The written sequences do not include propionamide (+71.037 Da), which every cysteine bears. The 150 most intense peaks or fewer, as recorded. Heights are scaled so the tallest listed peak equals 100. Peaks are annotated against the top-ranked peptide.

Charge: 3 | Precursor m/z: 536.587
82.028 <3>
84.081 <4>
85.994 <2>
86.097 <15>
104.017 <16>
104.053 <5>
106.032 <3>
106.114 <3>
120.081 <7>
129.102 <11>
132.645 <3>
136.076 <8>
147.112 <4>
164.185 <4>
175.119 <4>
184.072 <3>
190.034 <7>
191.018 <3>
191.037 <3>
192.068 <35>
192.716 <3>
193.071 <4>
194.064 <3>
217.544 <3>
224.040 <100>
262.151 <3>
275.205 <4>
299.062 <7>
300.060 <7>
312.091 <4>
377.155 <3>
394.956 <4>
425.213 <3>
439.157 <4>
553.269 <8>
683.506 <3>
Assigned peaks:
84.081  immonium K-17
86.097  immonium L/I
104.053  immonium M
136.076  immonium Y
175.119  y1
262.151  y2
425.213  y3
553.269  y5
Call: KYSGSSLSNMGAYSR
Est. probability: 0.90
Next best: none
Calculated monoisotopic mass: 1606.7410 Da | Intensity explained: 16% | Cleavages seen: 4 of 14 | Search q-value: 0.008 | Neutral mass: 1606.739 Da | Stretches of unproven order: K1-M10, G11-A12

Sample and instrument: The sample was taken from Mus musculus. The sample was digested using trypsin.